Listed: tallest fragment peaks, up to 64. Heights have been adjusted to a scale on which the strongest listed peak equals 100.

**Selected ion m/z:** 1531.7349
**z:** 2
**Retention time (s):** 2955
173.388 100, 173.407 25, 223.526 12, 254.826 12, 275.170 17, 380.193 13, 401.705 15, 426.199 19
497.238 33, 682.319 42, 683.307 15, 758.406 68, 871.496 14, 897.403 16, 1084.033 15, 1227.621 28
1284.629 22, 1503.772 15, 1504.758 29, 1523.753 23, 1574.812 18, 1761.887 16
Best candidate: unknown
Precursor neutral mass: 3061.455 Da

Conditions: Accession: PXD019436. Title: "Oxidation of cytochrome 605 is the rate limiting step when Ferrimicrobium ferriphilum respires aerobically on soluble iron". The sample was sourced from Ferrimicrobium acidiphilum DSM 19497. The digestion used trypsin. Fragmentation by HCD; spectra measured on Orbitrap Fusion.